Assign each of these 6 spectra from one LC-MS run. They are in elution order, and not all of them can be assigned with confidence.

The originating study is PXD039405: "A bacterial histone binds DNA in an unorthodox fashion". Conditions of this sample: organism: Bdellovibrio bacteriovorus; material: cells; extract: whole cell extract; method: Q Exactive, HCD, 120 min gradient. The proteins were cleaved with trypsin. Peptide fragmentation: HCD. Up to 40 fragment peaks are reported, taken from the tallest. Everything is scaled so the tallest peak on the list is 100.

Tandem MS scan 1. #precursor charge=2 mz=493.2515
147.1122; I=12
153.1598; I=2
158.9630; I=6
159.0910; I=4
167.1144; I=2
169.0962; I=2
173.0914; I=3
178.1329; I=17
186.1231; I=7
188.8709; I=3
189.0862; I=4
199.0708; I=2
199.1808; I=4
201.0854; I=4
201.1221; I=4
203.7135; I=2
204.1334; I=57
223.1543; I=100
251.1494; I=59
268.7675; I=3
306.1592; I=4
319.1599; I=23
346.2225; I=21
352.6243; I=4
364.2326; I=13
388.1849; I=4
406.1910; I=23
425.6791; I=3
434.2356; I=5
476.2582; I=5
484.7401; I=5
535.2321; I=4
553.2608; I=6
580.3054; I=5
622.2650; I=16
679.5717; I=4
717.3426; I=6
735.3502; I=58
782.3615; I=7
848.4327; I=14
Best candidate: unknown

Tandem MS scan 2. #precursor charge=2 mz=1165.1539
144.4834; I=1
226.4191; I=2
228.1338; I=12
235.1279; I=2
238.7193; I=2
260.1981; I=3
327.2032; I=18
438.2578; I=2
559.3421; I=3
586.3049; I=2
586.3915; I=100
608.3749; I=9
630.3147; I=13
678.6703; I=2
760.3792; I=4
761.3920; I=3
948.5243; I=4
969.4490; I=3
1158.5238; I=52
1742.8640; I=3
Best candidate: unassigned

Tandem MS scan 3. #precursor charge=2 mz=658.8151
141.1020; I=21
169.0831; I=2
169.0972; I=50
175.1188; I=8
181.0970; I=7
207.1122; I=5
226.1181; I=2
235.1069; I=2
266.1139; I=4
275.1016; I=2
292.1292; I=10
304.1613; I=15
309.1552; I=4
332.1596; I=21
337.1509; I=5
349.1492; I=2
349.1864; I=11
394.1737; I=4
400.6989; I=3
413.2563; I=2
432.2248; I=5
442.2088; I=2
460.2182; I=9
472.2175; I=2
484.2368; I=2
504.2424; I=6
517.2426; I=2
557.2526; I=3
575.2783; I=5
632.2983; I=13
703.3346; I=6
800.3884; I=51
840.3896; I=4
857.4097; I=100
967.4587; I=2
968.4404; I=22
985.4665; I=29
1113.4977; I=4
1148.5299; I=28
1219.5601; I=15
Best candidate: no confident match

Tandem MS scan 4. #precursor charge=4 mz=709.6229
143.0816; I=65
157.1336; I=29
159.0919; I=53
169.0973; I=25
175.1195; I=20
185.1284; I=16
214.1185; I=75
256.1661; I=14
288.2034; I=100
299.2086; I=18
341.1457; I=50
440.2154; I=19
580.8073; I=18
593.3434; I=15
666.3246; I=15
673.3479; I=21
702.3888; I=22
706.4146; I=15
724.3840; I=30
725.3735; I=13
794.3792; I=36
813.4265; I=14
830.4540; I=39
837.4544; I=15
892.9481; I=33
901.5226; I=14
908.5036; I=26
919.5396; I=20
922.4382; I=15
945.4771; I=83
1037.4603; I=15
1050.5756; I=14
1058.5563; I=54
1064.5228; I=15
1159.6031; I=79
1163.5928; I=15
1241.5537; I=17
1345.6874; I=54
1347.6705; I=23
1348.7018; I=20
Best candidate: no reliable match
Several fragments fit a peptide of similar m/z: TDEESVVQGFDQGANDYVR, 3+, precursor 710.32. Ions: 175.1195 y1, 666.3246 y5, 794.3792 y7, 922.4382 y8, 1037.4603 y9, 1241.5537 y11

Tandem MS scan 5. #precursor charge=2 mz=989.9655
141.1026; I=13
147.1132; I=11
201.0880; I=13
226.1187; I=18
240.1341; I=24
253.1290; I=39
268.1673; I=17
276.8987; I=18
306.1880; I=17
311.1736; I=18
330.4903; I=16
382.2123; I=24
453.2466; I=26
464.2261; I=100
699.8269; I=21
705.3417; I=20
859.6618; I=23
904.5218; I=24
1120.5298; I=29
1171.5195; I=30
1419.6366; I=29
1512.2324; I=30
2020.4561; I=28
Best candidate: none found

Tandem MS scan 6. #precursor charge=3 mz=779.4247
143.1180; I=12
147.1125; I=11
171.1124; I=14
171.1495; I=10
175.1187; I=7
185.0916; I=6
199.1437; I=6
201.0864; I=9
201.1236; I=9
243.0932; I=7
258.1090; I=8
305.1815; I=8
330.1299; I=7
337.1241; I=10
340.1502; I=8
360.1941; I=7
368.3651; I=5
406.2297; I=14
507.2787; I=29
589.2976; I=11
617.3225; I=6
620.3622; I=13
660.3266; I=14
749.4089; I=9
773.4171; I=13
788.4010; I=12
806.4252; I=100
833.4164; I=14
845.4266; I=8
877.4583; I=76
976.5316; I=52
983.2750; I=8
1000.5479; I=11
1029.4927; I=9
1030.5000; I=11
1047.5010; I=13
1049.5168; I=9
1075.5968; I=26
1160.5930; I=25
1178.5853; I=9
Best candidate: unassigned